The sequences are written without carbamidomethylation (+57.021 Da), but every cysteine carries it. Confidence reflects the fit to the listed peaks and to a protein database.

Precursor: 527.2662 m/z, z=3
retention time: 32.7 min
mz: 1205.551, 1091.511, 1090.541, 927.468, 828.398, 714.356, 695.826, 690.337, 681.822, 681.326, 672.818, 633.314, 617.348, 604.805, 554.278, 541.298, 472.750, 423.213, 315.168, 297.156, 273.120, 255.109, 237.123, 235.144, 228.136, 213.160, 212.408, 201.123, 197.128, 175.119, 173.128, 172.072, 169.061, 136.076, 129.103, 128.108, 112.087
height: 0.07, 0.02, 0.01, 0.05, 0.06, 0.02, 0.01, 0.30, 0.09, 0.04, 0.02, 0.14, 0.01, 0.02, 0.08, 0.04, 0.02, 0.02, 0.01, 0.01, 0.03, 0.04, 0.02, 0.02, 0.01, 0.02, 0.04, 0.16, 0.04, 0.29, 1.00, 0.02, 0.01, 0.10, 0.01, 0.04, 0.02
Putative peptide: SLNGTYVNGERVDR
P(correct): 0.99
Precursor mass error: +1.1 ppm | Matched intensity: 86% | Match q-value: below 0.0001 | Order taken from the database: S1-L2, N8-D13
Fragment assignments:
112.087 imm. R-NH3
136.076 imm. Y
172.072 int(NG)
173.128 a2
175.119 y1
201.123 b2
228.136 int(LN)
273.120 y2-NH3
297.156 b3-H2O
315.168 b3
423.213 y7++
472.750 y8++
554.278 y9++
604.805 y10++
633.314 y11++
681.326 y12-H2O++
681.822 y12-NH3++
690.337 y12++
714.356 y6-NH3
828.398 y7-NH3
927.468 y8-NH3
1090.541 y9-NH3

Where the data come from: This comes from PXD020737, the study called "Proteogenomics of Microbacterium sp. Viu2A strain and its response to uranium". Organism(s): Microbacterium sp. Sample details: strain: Viu2A. Digestion: trypsin. Instrument used: Q Exactive HF.